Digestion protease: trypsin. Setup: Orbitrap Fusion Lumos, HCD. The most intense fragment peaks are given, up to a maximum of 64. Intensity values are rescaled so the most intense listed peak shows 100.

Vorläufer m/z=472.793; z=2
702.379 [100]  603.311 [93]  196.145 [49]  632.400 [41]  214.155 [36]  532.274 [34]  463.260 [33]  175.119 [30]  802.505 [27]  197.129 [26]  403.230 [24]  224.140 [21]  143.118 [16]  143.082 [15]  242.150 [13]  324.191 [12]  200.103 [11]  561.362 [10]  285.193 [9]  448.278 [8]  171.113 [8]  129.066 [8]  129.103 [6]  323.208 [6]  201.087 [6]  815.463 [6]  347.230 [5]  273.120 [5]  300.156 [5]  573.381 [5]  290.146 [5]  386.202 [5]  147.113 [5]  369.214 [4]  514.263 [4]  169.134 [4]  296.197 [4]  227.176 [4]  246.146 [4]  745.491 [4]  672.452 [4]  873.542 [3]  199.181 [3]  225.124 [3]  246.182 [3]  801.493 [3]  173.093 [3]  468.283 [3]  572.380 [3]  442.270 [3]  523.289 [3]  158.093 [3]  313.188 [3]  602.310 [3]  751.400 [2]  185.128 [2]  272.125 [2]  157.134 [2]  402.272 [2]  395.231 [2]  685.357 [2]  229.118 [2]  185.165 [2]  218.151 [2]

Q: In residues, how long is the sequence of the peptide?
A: Residues: 10.

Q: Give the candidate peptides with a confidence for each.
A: AAGIALTTVK (confidence 99%)

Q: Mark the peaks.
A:
129.103	y1-H2O+
143.082	b2+
147.113	y1+
200.103	b3+
246.182	y2+
285.193	a4+
313.188	b4+
347.230	y3+
448.278	y4+
561.362	y5+
632.400	y6+
745.491	y7+
802.505	y8+
873.542	y9+
Probably mixed in: QIVAELDR/2 at m/z 472.26, with y1+ 175.119, b2+ 242.150, y2+ 290.146, y3+ 403.230, y4+ 532.274, y5+ 603.311, y6+ 702.379, y7+ 815.463